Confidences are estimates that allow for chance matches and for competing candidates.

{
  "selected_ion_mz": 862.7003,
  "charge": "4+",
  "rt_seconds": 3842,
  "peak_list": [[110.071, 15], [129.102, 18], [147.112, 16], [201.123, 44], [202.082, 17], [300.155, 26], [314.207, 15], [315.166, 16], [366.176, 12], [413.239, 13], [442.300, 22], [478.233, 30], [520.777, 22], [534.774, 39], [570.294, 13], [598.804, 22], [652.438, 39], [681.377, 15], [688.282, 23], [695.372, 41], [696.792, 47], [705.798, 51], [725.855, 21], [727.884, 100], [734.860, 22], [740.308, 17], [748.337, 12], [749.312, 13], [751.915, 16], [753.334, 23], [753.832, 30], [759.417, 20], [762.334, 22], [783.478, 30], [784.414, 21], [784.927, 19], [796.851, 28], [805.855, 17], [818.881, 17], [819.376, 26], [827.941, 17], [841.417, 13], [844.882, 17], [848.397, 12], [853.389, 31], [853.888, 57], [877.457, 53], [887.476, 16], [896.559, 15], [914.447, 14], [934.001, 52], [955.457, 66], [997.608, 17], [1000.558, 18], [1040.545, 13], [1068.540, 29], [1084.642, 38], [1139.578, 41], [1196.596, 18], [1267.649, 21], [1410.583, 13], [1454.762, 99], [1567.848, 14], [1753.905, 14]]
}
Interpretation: TNDRPSIGNLAGANSLLN(deam)ALPEEVIQHTFNLK
Estimated confidence: 0.85
Competing matches: something else (0.15)
Chemical formula: C150H243N43O50 | Theoretical neutral mass: 3446.7794 Da | Intensity explained: 53% | Cleavages seen: 15 of 31 | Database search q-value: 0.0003 | From protein: Glycinin G2 (GY2, P04405) | Stretches of unproven order: T1-G8, N14-S15, N18-A19, P21-V24, H27-L31
Peak assignments: immonium H at 110.071, y1-18 at 129.102, y1 at 147.112, int(SI) at 201.123, int(NS) at 202.082, int(LN(deam)A) at 300.155, int(SLL) at 314.207, int(NSL) at 315.166, int(LLN(deam)A) at 413.239, b9(2+) at 478.233, b10(2+) at 534.774, b11(2+) at 570.294, b12(2+) at 598.804, b15-18(2+) at 725.855, y12(2+) at 727.884, b15(2+) at 734.860, y6 at 759.417, b8 at 841.417, y15(2+) at 877.457, y7 at 887.476, y16(2+) at 934.001, b9 at 955.457, y8 at 1000.558, a10 at 1040.545, b10 at 1068.540, b11 at 1139.578, b12 at 1196.596, b13 at 1267.649, y12 at 1454.762, y13 at 1567.848, y15 at 1753.905

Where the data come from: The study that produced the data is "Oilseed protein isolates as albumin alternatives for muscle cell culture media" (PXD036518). Sample details: organism: Glycine max; material: soybean protein isolate; extract: alkaline extraction, acid precipitation, soluble at pH 7.2, ultrafiltration 3 kDa. Protein digestion was performed with trypsin. Fragment spectra were generated by HCD and measured on Orbitrap Exploris 480.